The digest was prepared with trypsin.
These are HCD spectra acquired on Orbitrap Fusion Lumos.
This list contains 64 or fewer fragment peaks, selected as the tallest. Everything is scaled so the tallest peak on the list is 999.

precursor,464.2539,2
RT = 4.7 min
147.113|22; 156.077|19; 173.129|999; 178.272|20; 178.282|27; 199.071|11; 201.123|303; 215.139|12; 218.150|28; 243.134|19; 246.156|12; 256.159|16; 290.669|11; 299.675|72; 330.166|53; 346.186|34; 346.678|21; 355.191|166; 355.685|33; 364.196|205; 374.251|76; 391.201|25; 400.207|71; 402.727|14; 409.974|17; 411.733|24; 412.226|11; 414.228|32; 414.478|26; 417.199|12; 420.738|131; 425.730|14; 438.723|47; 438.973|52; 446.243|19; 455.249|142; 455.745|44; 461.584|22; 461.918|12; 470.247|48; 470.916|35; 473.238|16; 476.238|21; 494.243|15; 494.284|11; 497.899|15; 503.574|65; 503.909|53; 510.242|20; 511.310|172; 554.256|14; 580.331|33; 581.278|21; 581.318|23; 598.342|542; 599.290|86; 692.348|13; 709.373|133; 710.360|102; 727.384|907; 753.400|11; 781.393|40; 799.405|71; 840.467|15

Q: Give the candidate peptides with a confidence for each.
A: SLESHRAK
P(correct): 0.99

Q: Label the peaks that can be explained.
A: 147.113 y1 | 173.129 a2 | 201.123 b2 | 215.139 int. LE-CO | 218.150 y2 | 243.134 int. LE | 256.159 y4++ | 290.669 y5-H2O++ | 299.675 y5++ | 330.166 b3 | 346.678 b6-H2O++ | 355.191 y6-H2O++ | 355.685 b6++ | 364.196 y6++ | 374.251 y3 | 391.201 b7++ | 411.733 y7-H2O++ | 412.226 y7-NH3++ | 417.199 b4 | 420.738 y7++ | 455.249 precursor-H2O++ | 455.745 precursor-NH3++ | 494.284 y4-NH3 | 510.242 int. ESHR | 511.310 y4 | 554.256 b5 | 580.331 y5-H2O | 581.318 y5-NH3 | 598.342 y5 | 692.348 b6-H2O | 709.373 y6-H2O | 710.360 b6 | 727.384 y6 | 753.400 a7 | 781.393 b7 | 840.467 y7